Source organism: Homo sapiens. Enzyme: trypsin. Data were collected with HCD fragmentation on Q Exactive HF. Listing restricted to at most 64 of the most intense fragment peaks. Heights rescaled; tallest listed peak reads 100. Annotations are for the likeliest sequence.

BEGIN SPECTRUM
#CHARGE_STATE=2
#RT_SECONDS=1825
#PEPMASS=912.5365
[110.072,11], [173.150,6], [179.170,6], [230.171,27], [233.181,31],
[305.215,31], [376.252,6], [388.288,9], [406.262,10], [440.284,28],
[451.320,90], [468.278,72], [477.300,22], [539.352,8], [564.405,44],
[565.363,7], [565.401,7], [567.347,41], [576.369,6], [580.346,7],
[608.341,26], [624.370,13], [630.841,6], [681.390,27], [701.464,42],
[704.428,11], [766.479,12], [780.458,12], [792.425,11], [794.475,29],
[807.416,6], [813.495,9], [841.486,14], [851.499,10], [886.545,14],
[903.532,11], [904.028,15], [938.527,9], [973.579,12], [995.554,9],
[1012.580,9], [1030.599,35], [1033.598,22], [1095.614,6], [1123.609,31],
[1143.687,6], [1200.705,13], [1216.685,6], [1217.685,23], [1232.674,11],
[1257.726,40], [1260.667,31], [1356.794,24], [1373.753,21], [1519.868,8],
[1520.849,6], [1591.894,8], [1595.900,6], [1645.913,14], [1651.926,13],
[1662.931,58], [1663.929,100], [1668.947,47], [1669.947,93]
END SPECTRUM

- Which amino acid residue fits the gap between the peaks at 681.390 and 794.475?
  The spacing comes out at 113.085. That corresponds to leucine or isoleucine (L/I), residue mass 113.084.

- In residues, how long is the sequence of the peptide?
  Residues: 12.

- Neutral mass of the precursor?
  From (m/z − 1.00728) × 2 we get 1823.058 Da.

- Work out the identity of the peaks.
  * 451.320 = y1
* 564.405 = y2
* 701.464 = y3
* 886.545 = y5
* 973.579 = y6
* 1030.599 = y7
* 1143.687 = y8
* 1200.705 = y9
* 1257.726 = y10
* 1356.794 = y11
* 468.278 = b1
* 567.347 = b2
* 624.370 = b3
* 681.390 = b4
* 794.475 = b5
* 851.499 = b6
* 938.527 = b7
* 995.554 = b8
* 1123.609 = b9
* 1260.667 = b10
* 630.841 = b10++
* 1373.753 = b11
* 1012.580 = y7-H2O
* 440.284 = a1
* 539.352 = a2
* 766.479 = a5
* 1095.614 = a9
* 1232.674 = a10
* 903.532 = prec-H2O++
* 904.028 = prec-NH3++
* 110.072 = Imm-H
* 305.215 = whole tag

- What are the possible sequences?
  (+304.21)-YVGGIGSGQHLK(+304.21) - near certain

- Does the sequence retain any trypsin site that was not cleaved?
  No.

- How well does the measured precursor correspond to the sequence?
  That is an error of +1.9 ppm, since the calculated m/z is 912.5348.

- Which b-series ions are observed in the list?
  b1, b2, b3, b4, b5, b6, b7, b8, b9, b10 and b11.